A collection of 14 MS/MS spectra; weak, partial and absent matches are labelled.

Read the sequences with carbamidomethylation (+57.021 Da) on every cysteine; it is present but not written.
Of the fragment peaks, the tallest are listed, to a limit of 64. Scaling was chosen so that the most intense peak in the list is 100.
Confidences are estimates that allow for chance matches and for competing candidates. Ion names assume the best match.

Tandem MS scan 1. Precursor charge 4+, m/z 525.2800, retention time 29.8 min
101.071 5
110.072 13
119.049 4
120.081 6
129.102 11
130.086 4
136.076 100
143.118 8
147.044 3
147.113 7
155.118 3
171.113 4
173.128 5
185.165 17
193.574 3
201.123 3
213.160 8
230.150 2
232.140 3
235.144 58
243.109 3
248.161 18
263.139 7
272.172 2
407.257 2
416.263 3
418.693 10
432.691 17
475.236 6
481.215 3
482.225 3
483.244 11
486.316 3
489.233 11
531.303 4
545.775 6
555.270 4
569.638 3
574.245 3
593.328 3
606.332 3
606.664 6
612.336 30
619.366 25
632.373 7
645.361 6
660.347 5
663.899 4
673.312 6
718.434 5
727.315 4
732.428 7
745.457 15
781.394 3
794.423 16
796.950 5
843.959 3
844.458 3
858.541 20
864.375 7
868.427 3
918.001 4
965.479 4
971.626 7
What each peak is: 101.071 Q immonium; 110.072 H immonium; 120.081 F immonium; 129.102 y1-H2O+; 130.086 y1-NH3+; 136.076 Y immonium; 147.113 y1+; 230.150 y2-H2O+; 235.144 a2+; 243.109 GGQ internal; 248.161 y2+; 263.139 b2+; 486.316 y8++; 593.328 y15+++; 612.336 y16+++; 632.373 y5+; 645.361 y17+++; 663.899 y11++; 732.428 y12++; 745.457 y6+; 796.950 y13++; 858.541 y7+; 918.001 y16++; 971.626 y8+
Best match: YVGGQEHFAHLLILRDTK picked at isotope +1
Probability correct: 80%
Alternatives: YVGGQ(deam)EHFAHLLILRDTK (10%)
The extra dalton could be deamidation or an isotope peak.
From protein: Alpha-1-acid glycoprotein 1 (ORM1, P02763); Neutral mass: 2097.091 Da (M+1 peak)

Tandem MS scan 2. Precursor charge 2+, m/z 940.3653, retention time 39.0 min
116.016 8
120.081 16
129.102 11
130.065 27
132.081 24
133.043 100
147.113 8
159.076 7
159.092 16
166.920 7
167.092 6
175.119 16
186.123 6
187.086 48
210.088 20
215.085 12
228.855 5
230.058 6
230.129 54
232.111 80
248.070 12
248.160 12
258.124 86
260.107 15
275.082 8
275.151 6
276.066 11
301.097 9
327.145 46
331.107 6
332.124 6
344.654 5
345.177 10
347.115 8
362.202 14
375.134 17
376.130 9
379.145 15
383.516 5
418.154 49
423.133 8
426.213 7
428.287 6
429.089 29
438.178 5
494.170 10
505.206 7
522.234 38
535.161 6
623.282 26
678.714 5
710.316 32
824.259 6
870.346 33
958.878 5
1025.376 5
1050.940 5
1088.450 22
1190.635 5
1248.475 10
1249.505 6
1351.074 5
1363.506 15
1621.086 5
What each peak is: 120.081 F immonium; 129.102 y1-H2O+; 133.043 C(cam) immonium; 147.113 y1+; 159.092 W immonium; 230.129 a2+; 248.160 y2+; 258.124 b2+; 345.177 y3-NH3+; 362.202 y3+; 375.134 CVN(deam) internal; 376.130 TCN internal; 379.145 CFA internal; 418.154 b3+; 423.133 N(deam)CF internal; 494.170 N(deam)CFA internal; 505.206 y4-NH3+; 522.234 y4+; 535.161 CVN(deam)C internal; 623.282 y5+; 710.316 y6+; 870.346 y7+; 1088.450 y9+; 1248.475 y10+; 1363.506 y11+
Best match: AWCVN(deam)CFACSTCNTK
Probability correct: 99%
Matched intensity: 55%; From protein: LIM and senescent cell antigen-like-containing domain protein 1 (LIMS1, P48059); Neutral mass: 1878.716 Da; Order taken from the database: A1-W2, F7-A8

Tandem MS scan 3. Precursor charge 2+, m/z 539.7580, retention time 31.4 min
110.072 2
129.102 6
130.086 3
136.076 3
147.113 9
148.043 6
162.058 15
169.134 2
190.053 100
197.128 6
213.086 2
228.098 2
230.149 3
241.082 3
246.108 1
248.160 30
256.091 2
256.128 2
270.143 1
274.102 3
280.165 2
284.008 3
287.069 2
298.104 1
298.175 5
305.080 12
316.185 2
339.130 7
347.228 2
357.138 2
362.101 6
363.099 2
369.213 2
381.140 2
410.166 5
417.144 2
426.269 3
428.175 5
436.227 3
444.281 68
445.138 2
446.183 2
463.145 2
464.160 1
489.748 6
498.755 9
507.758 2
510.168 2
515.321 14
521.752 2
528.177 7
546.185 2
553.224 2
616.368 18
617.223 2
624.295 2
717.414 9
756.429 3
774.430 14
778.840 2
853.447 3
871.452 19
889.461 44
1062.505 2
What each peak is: 129.102 y1-H2O+; 130.086 y1-NH3+; 147.113 y1+; 162.058 a1+; 169.134 PV-CO internal; 190.053 b1+; 197.128 PV internal; 230.149 y2-H2O+; 241.082 b2-CH4SO+; 248.160 y2+; 256.091 DGT-H2O internal; 270.143 TAP internal; 274.102 DGT internal; 280.165 PVT-H2O internal; 287.069 b2-H2O+; 298.104 b3-CH4SO+; 298.175 PVT internal; 305.080 b2+; 347.228 y3+; 362.101 b3+; 369.213 TAPV internal; 426.269 y4-H2O+; 436.227 y9-H2O++; 444.281 y4+; 445.138 b4-H2O+; 463.145 b4+; 507.758 p-CH4SO++; 515.321 y5+; 546.185 b5-H2O+; 616.368 y6+; 617.223 b6-H2O+; 717.414 y7+; 756.429 y8-H2O+; 774.430 y8+; 871.452 y9-H2O+; 889.461 y9+
Best match: (ac)-M(ox)DGTTAPVTK
Probability correct: 99%
Matched intensity: 83%; From protein: Ankyrin repeat and SOCS box protein 4 (ASB4, Q9Y574); Neutral mass: 1077.501 Da; Order taken from the database: none

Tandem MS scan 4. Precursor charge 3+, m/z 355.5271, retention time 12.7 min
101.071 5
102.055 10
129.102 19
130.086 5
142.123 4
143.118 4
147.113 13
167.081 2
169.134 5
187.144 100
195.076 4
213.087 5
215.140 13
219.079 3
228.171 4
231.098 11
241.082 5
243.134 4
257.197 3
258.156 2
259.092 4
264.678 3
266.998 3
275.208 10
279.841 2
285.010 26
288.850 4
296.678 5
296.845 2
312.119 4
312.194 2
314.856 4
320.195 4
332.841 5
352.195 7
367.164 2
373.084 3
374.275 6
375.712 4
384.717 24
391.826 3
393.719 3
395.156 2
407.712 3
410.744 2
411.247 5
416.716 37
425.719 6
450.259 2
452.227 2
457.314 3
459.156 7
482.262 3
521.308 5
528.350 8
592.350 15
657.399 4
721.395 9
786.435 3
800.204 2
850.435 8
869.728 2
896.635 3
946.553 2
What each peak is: 102.055 E immonium; 129.102 y1-H2O+; 130.086 y1-NH3+; 147.113 y1+; 187.144 a2+; 215.140 b2+; 219.079 AM(ox) internal; 228.171 VK internal; 231.098 EE-CO internal; 241.082 EE-H2O internal; 243.134 IE internal; 257.197 y2-H2O+; 259.092 EE internal; 264.678 y5-CH4SO++; 275.208 y2+; 296.678 y5++; 352.195 y6-H2O++; 374.275 y3+; 393.719 y7-CH4SO++; 416.716 y7-H2O++; 425.719 y7++; 457.314 y4-CH4SO+; 482.262 y8++; 521.308 y4+; 528.350 y5-CH4SO+; 592.350 y5+; 721.395 y6+; 786.435 y7-CH4SO+; 850.435 y7+
Best match: TIEEAM(ox)VKK
Probability correct: 99%
Matched intensity: 67%; From protein: Steroid 21-hydroxylase (CYP21A2, P08686); Neutral mass: 1063.559 Da; Order taken from the database: none

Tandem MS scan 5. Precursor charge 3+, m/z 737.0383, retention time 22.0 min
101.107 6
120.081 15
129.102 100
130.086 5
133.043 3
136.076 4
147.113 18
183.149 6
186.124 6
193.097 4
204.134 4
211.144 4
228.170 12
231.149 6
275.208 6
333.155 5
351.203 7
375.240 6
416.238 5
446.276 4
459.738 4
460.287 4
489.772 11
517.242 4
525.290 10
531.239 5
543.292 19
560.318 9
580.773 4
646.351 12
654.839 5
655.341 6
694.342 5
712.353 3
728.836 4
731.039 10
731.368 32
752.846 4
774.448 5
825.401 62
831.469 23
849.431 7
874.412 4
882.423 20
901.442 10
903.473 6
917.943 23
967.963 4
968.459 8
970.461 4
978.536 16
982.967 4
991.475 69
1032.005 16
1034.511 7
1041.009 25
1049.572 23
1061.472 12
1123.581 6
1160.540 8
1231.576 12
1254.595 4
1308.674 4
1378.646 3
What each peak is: 101.107 a1+; 120.081 F immonium; 129.102 y1-H2O+; 130.086 y1-NH3+; 133.043 C(cam) immonium; 147.113 y1+; 186.124 GK internal; 211.144 b2-NH3+; 228.170 b2+; 275.208 y2+; 333.155 FAN internal; 375.240 b3+; 416.238 y8++; 446.276 b4+; 460.287 y4+; 489.772 y9++; 525.290 y10++; 531.239 b9++; 543.292 b5-NH3+; 560.318 b5+; 580.773 b10++; 646.351 y6+; 654.839 y12++; 655.341 y12++ 13C; 694.342 y19+++; 712.353 y13++; 731.039 p-H2O+++; 731.368 p-NH3+++; 774.448 y7+; 825.401 y15++; 831.469 y8+; 882.423 y16++; 901.442 b8+; 917.943 y17++; 967.963 b18++; 968.459 b18++ 13C; 978.536 y9+; 982.967 y18-NH3++; 991.475 y18++; 1032.005 b19++; 1041.009 y19++; 1049.572 y10+; 1061.472 b9+; 1160.540 b10+; 1231.576 b11+; 1308.674 y12+; 1378.646 b12+
Best match: KVFANPEDCVAFGKGENAKK
Probability correct: 99%
Matched intensity: 89%; From protein: Microsomal glutathione S-transferase 1 (MGST1, P10620); Neutral mass: 2208.093 Da; Order taken from the database: P6-E7, G15-E16, N17-A18

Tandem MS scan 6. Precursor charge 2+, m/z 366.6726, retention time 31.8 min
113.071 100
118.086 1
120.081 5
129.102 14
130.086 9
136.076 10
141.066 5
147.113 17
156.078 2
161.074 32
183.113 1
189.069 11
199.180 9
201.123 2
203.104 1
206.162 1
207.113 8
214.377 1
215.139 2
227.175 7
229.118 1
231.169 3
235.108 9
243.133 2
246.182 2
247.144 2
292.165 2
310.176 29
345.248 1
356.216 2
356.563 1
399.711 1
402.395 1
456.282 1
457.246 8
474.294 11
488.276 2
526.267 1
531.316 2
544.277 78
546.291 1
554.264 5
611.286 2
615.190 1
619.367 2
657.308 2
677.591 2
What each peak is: 120.081 F immonium; 129.102 y1-H2O+; 130.086 y1-NH3+; 136.076 Y immonium; 147.113 y1+; 161.074 a2+; 189.069 b2+; 207.113 SF-CO internal; 235.108 SF internal; 292.165 y2-H2O+; 310.176 y2+; 457.246 y3+; 526.267 y4-H2O+; 544.277 y4+; 657.308 y5-H2O+
Best match: GMSFYK
Probability correct: 95%
Matched intensity: 57%; From protein: Proton-coupled zinc antiporter SLC30A9, mitochondrial (SLC30A9, Q6PML9); Neutral mass: 731.331 Da; Order taken from the database: G1-M2

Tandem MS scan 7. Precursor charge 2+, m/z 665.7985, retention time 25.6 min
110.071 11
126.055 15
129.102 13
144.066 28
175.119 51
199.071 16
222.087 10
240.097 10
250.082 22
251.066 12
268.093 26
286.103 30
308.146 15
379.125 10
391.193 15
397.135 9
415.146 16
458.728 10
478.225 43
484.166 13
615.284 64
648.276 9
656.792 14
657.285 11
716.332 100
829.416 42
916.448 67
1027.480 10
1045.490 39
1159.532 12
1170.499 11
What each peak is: 110.071 H immonium; 144.066 a1+; 175.119 y1+; 268.093 b2-H2O+; 286.103 b2+; 308.146 y5++; 391.193 y3+; 397.135 b3-H2O+; 415.146 b3+; 458.728 y8++; 478.225 y4+; 484.166 b4-H2O+; 615.284 y5+; 656.792 p-H2O++; 657.285 p-NH3++; 716.332 y6+; 829.416 y7+; 916.448 y8+; 1027.480 y9-H2O+; 1045.490 y9+; 1159.532 y10+
Best match: (ac)-ENESLTHSTDR
Probability correct: 99%
Matched intensity: 83%; From protein: Palladin (PALLD, Q8WX93); Neutral mass: 1329.582 Da; Order taken from the database: T9-D10

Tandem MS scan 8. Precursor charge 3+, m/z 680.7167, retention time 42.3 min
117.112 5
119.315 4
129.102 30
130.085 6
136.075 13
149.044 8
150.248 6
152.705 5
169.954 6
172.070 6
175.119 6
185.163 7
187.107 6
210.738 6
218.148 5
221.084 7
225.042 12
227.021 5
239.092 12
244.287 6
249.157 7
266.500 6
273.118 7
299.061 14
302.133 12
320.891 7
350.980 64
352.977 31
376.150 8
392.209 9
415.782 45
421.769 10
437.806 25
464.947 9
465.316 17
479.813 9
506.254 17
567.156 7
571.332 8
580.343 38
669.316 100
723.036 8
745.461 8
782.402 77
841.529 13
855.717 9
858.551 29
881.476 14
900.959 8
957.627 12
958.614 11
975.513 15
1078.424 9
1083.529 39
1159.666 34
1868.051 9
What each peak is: 129.102 y1-H2O+; 130.085 y1-NH3+; 136.075 Y immonium; 187.107 VS internal; 218.148 y2+; 302.133 VSD internal; 392.209 y4+; 506.254 y5+; 571.332 b10-H2O++; 580.343 b10++; 669.316 y6+; 745.461 b6+; 782.402 y7+; 841.529 b7-NH3+; 858.551 b7+; 881.476 y8+; 957.627 b8+; 1083.529 y10+; 1159.666 b10+
Best match: KIARLYLVSDVLYNSSAK
Probability correct: 99%
Matched intensity: 52%; From protein: U2 snRNP-associated SURP motif-containing protein (U2SURP, O15042); Neutral mass: 2039.128 Da; Order taken from the database: K1-Y6, S9-D10, A17-K18

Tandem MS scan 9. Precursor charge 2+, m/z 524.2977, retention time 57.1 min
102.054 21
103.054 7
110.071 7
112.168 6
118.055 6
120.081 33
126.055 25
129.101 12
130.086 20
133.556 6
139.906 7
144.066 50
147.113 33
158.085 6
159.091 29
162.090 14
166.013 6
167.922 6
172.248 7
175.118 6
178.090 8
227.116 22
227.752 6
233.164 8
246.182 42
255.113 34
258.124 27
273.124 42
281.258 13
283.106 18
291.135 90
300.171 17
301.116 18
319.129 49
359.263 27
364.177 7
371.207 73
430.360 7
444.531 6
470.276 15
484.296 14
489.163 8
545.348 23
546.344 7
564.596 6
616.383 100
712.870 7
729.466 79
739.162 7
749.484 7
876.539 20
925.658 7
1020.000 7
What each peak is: 102.054 E immonium; 120.081 F immonium; 129.101 y1-H2O+; 130.086 y1-NH3+; 144.066 a1+; 147.113 y1+; 159.091 W immonium; 246.182 y2+; 258.124 AW internal; 291.135 a2+; 300.171 WL internal; 301.116 b2-H2O+; 319.129 b2+; 359.263 y3+; 371.207 IAW internal; 470.276 AWLV internal; 484.296 IAWL internal; 545.348 y4+; 616.383 y5+; 729.466 y6+; 876.539 y7+
Best match: (ac)-EFIAWLVK
Probability correct: 99%
Matched intensity: 70%; From protein: Pro-glucagon (GCG, P01275); Neutral mass: 1046.581 Da; Order taken from the database: none

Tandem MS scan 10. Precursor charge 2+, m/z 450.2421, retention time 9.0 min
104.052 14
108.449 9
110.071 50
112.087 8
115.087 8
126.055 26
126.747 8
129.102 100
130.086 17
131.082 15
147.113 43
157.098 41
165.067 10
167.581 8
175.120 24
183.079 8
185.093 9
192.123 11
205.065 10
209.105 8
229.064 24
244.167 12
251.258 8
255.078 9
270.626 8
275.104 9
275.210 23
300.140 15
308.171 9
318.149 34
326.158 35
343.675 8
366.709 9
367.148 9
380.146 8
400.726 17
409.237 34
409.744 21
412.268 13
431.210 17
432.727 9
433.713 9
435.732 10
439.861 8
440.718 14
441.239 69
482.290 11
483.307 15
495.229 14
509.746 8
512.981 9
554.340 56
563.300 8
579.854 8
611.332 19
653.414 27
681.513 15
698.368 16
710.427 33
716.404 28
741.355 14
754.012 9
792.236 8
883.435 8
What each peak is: 104.052 M immonium; 110.071 H immonium; 129.102 y1-H2O+; 130.086 y1-NH3+; 147.113 y1+; 229.064 b2-H2O+; 275.210 y2+; 318.149 a3+; 412.268 y3+; 441.239 p-H2O++; 483.307 y4+; 554.340 y5+; 653.414 y6+; 710.427 y7+
Best match: (ac)-M(ox)GVAAHKK
Probability correct: 99%
Matched intensity: 44%; From protein: Protein S100-A8 (S100A8, P05109); Neutral mass: 898.470 Da; Order taken from the database: none

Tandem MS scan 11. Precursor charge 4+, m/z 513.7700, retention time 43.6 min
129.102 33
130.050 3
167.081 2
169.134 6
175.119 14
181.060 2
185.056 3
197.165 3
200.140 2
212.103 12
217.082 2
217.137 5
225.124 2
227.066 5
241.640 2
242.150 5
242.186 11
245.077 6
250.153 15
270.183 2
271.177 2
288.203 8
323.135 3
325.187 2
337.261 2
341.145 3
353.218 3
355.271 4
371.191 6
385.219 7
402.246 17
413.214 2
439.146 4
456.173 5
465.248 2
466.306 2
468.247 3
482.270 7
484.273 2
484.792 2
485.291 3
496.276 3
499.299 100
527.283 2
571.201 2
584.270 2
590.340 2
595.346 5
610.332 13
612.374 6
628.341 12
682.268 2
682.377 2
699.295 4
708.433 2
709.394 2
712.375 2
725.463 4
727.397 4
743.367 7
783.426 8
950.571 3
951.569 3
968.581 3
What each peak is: 169.134 b3-H2O++; 175.119 y1+; 212.103 PN internal; 217.082 ED-CO internal; 227.066 ED-H2O internal; 241.640 y4-NH3++; 242.150 LQ internal; 242.186 b2+; 245.077 ED internal; 250.153 y4++; 271.177 y2-NH3+; 288.203 y2+; 323.135 PNE-H2O internal; 325.187 PNI internal; 337.261 b3-H2O+; 341.145 PNE internal; 355.271 b3+; 371.191 LQE internal; 385.219 y3-NH3+; 402.246 y3+; 456.173 DPNE internal; 466.306 b4-NH3+; 482.270 y4-NH3+; 484.273 LQEL internal; 484.792 b8++; 485.291 b8++ 13C; 499.299 y4+; 590.340 b10++; 595.346 b5-NH3+; 610.332 y5-H2O+; 612.374 b5+; 628.341 y5+; 682.268 PNEDEP internal; 708.433 b6-NH3+; 712.375 b12++; 725.463 b6+; 743.367 y6+; 950.571 b8-H2O+; 951.569 b8-H2O+ 13C; 968.581 b8+
Best match: LKLQELKDPNEDEPNIR picked at isotope +1
Probability correct: 60%
Alternatives: LKLQELKDPN(deam)EDEPNIR (30%)
The extra dalton could be deamidation or an isotope peak.
From protein: Differentially expressed in FDCP 8 homolog (DEF8, Q6ZN54); Neutral mass: 2051.051 Da (M+1 peak)

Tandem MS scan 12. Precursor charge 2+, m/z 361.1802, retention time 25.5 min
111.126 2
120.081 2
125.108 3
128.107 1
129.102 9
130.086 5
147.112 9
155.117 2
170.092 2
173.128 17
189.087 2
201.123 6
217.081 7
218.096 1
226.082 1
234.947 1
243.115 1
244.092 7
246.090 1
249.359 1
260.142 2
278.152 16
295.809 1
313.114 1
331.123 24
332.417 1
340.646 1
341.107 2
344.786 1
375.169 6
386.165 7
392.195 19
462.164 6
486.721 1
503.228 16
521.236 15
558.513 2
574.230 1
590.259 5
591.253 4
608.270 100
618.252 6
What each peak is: 129.102 y1-H2O+; 130.086 y1-NH3+; 147.112 y1+; 173.128 a2+; 189.087 SE-CO internal; 201.123 b2+; 217.081 SE internal; 218.096 NM-CO internal; 226.082 EN-H2O internal; 244.092 EN internal; 246.090 NM internal; 260.142 y2-H2O+; 278.152 y2+; 313.114 SEN-H2O internal; 331.123 SEN internal; 375.169 y3-NH3+; 392.195 y3+; 462.164 SENM internal; 503.228 y4-H2O+; 521.236 y4+; 590.259 y5-H2O+; 608.270 y5+
Best match: LSENMK
Probability correct: 99%
Matched intensity: 86%; From protein: H/ACA ribonucleoprotein complex subunit 1 (GAR1, Q9NY12); Neutral mass: 720.346 Da; Order taken from the database: none

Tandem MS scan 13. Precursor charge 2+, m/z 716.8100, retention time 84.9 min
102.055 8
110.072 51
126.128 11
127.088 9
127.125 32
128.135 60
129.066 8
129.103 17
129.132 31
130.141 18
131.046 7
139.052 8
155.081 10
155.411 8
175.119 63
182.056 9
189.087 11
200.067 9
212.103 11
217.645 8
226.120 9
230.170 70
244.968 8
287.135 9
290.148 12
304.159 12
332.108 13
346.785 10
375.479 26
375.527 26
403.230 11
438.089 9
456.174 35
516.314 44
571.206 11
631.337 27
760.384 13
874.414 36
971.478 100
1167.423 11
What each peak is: 102.055 E immonium; 131.046 b1+; 175.119 y1+; 200.067 b2-H2O+; 287.135 y2-NH3+; 304.159 y2+; 332.108 SED internal; 403.230 y3+; 456.174 EDPN internal; 516.314 y4+; 631.337 y5+; 760.384 y6+; 971.478 y8+
Best match: (carb)-SSEDPNEDIVER
Probability correct: 99%
Matched intensity: 40%; From protein: Immunoglobulin J chain (JCHAIN, P01591); Neutral mass: 1431.605 Da; Order taken from the database: S2-D4, P5-N6

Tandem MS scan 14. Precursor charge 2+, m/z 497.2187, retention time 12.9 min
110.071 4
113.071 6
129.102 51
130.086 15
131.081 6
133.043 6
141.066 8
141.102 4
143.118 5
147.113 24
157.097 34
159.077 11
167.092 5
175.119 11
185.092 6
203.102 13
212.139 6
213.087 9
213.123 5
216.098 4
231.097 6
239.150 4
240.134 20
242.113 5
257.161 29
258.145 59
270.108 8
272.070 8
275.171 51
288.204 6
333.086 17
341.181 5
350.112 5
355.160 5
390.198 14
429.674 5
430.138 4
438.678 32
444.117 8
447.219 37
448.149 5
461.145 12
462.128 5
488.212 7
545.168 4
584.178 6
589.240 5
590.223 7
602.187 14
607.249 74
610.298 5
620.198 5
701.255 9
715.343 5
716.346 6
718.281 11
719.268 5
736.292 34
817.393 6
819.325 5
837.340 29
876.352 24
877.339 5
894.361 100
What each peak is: 129.102 a2+; 130.086 y1-NH3+; 131.081 GT-CO internal; 133.043 C(cam) immonium; 141.066 GT-H2O internal; 147.113 y1+; 157.097 b2+; 159.077 GT internal; 203.102 TE-CO internal; 213.087 TE-H2O internal; 231.097 TE internal; 240.134 b3-H2O+; 257.161 y2-H2O+; 258.145 b3+; 275.171 y2+; 333.086 CGN(deam) internal; 390.198 y3+; 438.678 y8-H2O++; 447.219 y4+; 448.149 GTEC internal; 461.145 CGN(deam)Q internal; 462.128 ECGN(deam) internal; 488.212 p-H2O++; 590.223 y5-NH3+; 607.249 y5+; 701.255 b7-H2O+; 718.281 y6-H2O+; 719.268 b7+; 736.292 y6+; 819.325 y7-H2O+; 837.340 y7+; 876.352 y8-H2O+; 877.339 y8-NH3+; 894.361 y8+
Best match: VGTECGN(deam)QK
Probability correct: 99%
Matched intensity: 82%; From protein: Filamin-A (FLNA, P21333); Neutral mass: 992.423 Da; Order taken from the database: none

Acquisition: This sample is of Homo sapiens origin. For digestion, trypsin was used. Fragmentation type: HCD.